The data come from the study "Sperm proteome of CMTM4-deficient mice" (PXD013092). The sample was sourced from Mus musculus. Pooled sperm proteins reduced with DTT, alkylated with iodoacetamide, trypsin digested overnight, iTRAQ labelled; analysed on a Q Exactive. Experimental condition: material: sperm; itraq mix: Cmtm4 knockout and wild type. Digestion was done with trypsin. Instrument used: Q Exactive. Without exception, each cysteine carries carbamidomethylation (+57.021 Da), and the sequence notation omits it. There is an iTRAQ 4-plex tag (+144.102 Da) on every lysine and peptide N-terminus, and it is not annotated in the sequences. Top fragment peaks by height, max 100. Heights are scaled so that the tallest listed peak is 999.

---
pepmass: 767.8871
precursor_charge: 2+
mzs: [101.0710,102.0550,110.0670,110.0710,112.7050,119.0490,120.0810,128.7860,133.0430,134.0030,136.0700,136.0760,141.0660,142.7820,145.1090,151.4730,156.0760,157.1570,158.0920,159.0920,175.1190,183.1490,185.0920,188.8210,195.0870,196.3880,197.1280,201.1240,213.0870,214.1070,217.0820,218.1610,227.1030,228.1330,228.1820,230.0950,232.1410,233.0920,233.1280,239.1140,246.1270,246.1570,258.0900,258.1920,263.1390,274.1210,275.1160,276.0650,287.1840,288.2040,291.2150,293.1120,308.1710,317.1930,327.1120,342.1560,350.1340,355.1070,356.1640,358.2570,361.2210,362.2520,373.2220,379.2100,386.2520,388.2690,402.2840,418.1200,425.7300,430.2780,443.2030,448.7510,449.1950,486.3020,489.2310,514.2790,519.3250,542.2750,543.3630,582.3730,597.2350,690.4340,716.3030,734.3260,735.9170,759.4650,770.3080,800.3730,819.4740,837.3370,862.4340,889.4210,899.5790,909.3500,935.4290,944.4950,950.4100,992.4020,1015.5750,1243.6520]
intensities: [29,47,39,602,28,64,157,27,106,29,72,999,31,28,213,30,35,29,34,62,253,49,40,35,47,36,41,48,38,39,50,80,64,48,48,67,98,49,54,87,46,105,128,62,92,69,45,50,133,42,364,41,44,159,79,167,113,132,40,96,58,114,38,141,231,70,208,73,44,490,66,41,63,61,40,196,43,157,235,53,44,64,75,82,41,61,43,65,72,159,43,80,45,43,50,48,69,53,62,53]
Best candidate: TALIFEGTDTHW
Probability correct: 0.99
Modifications: only the fixed ones | Chemical formula: C68[13C]3H103N16[15N]O21 | Error: +0.7 ppm | Matched intensity: 30% | Cleavages seen: 8 of 11 | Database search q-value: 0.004
Peak identities: {"imm. E": 102.06, "imm. H": 110.07, "imm. F": 120.08, "intact tag": 145.11, "imm. W": 159.09, "a1": 218.16, "b1": 246.16, "b2": 317.19, "y2": 342.16, "a3": 402.28, "b3": 430.28, "y3": 443.20, "b4": 543.36, "b5": 690.43, "y6": 716.30, "b6": 819.47, "y8": 992.40}